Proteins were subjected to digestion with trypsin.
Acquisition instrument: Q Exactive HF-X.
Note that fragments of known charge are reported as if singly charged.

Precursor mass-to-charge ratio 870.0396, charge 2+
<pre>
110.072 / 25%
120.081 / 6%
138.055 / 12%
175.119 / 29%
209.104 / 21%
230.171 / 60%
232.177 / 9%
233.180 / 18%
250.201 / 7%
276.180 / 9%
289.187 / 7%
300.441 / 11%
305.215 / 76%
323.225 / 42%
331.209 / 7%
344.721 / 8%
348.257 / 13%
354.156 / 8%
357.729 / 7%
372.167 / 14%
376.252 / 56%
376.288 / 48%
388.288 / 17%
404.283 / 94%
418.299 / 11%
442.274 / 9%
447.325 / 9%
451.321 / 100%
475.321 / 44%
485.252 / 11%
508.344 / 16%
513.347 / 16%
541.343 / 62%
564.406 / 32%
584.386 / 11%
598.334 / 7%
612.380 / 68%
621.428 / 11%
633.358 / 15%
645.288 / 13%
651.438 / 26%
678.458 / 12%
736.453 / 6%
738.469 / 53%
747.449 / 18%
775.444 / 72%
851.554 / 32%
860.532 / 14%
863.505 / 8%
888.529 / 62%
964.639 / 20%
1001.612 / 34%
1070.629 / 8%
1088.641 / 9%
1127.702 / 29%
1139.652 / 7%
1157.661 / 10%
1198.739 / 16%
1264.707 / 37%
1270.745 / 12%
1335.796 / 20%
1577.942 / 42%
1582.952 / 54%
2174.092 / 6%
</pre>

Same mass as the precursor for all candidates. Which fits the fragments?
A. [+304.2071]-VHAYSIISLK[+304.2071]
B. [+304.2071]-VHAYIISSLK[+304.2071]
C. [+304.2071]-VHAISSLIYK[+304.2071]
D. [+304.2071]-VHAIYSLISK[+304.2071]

The answer is B, [+304.2071]-VHAYIISSLK[+304.2071]. Matching the b and y ions to the spectrum gives 12 for A, 16 for B, 7 for C and 11 for D.

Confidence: very high, 99%
Fragment annotation:
immonium H	110.072
internal-HA	209.104
whole tag	305.215
internal-HAY	372.167
a1	376.288
b1	404.283
y1	451.321
internal-HAYI	485.252
a2	513.347
b2	541.343
y2	564.406
a3	584.386
b3	612.380
y3	651.438
y4	738.469
a4	747.449
b4	775.444
y5	851.554
a5	860.532
b5	888.529
y6	964.639
b6	1001.612
b7-H2O	1070.629
b7	1088.641
y7	1127.702
b8-H2O	1157.661
y8	1198.739
b9-H2O	1270.745
y9	1335.796